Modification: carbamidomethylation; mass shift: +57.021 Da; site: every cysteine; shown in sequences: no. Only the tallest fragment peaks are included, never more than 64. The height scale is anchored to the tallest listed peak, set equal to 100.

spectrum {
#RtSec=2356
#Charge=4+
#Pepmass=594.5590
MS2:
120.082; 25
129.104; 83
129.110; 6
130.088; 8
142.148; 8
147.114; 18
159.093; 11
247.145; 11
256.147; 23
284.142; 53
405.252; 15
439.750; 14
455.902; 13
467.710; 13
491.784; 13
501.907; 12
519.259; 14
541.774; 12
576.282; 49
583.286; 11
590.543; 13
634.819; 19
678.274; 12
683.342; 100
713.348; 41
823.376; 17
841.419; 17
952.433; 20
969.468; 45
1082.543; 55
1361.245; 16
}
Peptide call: KYLKENFSPWIQQHGGWEK
Estimated probability: 0.99
Could also be: none
Calculated monoisotopic mass: 2374.1859 Da | Mass error: +8.8 ppm | Cleavages seen: 9 of 18 | Protein: Apoptosis facilitator Bcl-2-like protein 14 (BCL2L14, Q9BZR8) | Precursor neutral mass: 2374.207 Da | Residues the ladder does not order: K1-L3, K4-S8, G16-E18
Peak identities:
- 683.342: y_11^2
- 129.104: y_1-H2O
- 1082.543: y_9
- 284.142: internal PW
- 576.282: y_5
- 969.468: y_8
- 713.348: y_6
- 120.082: imm F
- 256.147: internal PW-CO
- 952.433: y_8-NH3
- 634.819: y_10^2
- 147.114: y_1
- 405.252: b_3
- 519.259: y_4
- 455.902: y_11^3
- 541.774: y_9^2
- 159.093: imm W
- 130.088: y_1-NH3

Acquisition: Species sampled: Homo sapiens. Precursor fragmentation: HCD.